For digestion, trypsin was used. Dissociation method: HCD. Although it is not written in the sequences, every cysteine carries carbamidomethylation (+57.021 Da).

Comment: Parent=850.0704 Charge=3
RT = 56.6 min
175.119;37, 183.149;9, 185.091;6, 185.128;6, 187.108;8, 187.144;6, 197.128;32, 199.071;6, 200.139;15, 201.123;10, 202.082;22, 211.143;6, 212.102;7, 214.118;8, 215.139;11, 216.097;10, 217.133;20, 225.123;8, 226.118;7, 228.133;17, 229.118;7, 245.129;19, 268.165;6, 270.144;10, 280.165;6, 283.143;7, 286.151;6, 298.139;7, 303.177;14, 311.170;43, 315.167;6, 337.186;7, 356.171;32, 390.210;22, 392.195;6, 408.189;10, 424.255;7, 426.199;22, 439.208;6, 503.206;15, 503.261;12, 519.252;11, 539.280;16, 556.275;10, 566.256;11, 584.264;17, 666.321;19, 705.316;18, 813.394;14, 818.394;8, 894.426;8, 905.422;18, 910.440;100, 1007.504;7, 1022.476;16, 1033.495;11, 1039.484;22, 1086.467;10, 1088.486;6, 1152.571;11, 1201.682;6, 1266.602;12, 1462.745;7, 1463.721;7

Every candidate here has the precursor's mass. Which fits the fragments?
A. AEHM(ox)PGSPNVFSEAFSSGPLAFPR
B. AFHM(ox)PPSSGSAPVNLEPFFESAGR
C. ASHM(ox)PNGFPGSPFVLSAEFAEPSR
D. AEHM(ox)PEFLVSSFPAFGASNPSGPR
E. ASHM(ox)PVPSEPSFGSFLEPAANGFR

Selected: B, AFHM(ox)PPSSGSAPVNLEPFFESAGR.

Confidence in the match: very strong, 98%
Matched peaks:
ion	m/z
y1	175.12
internal GSA	216.10
internal APV	268.17
y3-NH3	286.15
y3	303.18
internal PVN	311.17
b3	356.17
y4	390.21
internal PFF	392.20
internal PVNL	424.26
internal PPSSG	426.20
b4-CH4SO	439.21
b4	503.21
y5	519.25
y6	666.32
y7	813.39
y8	910.44
y9	1039.48
b11	1086.47
y10	1152.57
y11	1266.60
y13	1462.75